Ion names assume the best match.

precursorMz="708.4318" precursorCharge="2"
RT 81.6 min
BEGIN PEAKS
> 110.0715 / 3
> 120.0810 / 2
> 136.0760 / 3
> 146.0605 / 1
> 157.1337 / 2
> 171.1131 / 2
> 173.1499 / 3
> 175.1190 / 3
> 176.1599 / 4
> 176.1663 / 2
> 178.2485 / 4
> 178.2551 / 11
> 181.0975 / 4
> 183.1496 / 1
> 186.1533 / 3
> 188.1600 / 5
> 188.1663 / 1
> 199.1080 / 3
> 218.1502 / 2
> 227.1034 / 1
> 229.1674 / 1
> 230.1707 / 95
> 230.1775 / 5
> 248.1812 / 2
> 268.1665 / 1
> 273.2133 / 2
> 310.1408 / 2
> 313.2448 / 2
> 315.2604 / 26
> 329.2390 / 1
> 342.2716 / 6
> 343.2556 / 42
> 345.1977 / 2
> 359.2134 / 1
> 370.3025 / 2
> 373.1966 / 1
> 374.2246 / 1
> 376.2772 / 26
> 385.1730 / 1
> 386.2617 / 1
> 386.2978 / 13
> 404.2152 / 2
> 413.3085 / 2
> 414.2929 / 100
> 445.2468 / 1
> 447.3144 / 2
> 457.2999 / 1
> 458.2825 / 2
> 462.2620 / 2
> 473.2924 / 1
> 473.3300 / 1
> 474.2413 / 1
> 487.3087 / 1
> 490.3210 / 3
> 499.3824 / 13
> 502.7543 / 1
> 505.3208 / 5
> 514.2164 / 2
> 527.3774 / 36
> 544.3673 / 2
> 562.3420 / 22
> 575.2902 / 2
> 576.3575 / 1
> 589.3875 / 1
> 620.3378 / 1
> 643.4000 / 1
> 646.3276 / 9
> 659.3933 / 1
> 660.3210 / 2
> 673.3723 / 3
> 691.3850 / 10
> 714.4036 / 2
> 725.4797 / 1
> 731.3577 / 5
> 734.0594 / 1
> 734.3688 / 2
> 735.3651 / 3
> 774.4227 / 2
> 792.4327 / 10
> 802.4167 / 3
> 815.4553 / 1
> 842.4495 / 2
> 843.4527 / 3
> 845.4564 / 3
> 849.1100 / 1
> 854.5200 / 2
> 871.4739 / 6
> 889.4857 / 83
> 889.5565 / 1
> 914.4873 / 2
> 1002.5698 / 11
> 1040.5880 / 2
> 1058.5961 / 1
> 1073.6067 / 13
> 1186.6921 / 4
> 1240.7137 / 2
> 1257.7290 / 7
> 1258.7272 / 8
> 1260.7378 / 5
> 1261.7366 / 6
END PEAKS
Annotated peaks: 171.1131 (int. PT-CO), 181.0975 (int. PT-H2O), 199.1080 (int. PT), 230.1707 (cleaved tag), 315.2604 (a1), 343.2556 (b1), 376.2772 (y1), 385.1730 (int. PTEG), 386.2978 (a2), 414.2929 (b2), 445.2468 (y6++), 487.3087 (y2-H2O), 499.3824 (a3), 505.3208 (y2), 514.2164 (int. PTEGE), 527.3774 (b3), 562.3420 (y3), 673.3723 (y4-H2O), 691.3850 (y4), 725.4797 (b5), 774.4227 (y5-H2O), 792.4327 (y5), 854.5200 (b6), 871.4739 (y6-H2O), 889.4857 (y6), 1002.5698 (y7), 1040.5880 (b8), 1073.6067 (y8)
Best match: [TMT6plex]-IAIPTEGEK[TMT6plex]
P(correct): 99%
Mods: a TMT 6/10/11-plex tag on the N-terminus and a TMT 6/10/11-plex tag on K9; Elemental formula: C58[13C]8H112N12[15N]2O19; Intensity explained: 74%; Bond coverage: 8 of 8; Species: Desulfitobacterium hafniense

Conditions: This one is from Desulfitobacterium hafniense DCB-2. Sample details: strain: DCB-2; material: cells; extract: OFF-Gel peptide fraction; fraction: 01. Digestion enzyme: trypsin. Acquisition: HCD on Orbitrap Fusion Lumos.